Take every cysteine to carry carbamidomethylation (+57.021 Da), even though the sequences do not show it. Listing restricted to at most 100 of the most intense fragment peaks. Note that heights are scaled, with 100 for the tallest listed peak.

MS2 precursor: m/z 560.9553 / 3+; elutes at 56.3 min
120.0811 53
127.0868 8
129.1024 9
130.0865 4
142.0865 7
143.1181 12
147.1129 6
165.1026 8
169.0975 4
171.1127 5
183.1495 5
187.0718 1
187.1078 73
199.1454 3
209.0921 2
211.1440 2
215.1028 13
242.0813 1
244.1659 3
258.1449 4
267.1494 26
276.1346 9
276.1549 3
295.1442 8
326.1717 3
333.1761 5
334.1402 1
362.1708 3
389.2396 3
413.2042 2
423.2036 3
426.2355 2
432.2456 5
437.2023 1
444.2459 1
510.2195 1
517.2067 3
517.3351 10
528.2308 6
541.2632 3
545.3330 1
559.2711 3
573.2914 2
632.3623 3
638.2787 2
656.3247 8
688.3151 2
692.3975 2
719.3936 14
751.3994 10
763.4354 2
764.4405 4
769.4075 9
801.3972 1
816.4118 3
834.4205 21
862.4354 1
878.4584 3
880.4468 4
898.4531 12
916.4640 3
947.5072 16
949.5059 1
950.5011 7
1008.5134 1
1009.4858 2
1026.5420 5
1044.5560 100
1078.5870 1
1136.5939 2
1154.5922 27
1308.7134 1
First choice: DVFFQPLDSDKLEK
ID confidence: 99%
Also possible: none in contention
Mods: none | Molecular formula: C77H117N17O25 | Calculated monoisotopic mass: 1679.8407 Da | Bond coverage: 11 of 13 | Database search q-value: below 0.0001 | Precursor neutral mass: 1679.844 Da | Residues whose order the peaks leave open: D1-V2, F4-Q5
Peak identities:
  120.0811 imm(F)
  129.1024 y1-H2O
  130.0865 y1-NH3
  147.1129 y1
  183.1495 int PL-CO
  187.1078 a2
  211.1440 int PL
  215.1028 b2
  258.1449 y2-H2O
  267.1494 int FF-CO
  276.1346 int FQ
  276.1549 y2
  295.1442 int FF
  326.1717 int PLD
  362.1708 b3
  389.2396 y3
  413.2042 int PLDS
  423.2036 int FFQ
  444.2459 int SDKL
  517.3351 y4
  528.2308 int PLDSD
  632.3623 y5
  656.3247 int PLDSDK
  719.3936 y6
  816.4118 y7-H2O
  834.4205 y7
  947.5072 y8
  1026.5420 y9-H2O
  1044.5560 y9

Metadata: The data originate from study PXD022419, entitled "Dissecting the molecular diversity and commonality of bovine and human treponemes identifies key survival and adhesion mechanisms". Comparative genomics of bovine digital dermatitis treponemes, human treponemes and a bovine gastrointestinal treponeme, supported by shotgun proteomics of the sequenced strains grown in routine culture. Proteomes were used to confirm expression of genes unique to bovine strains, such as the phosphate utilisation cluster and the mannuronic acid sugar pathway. Sample details: organism: Treponema phagedenis; material: cell pellet. The peptides come from proteins digested with trypsin. Data were collected on Q Exactive.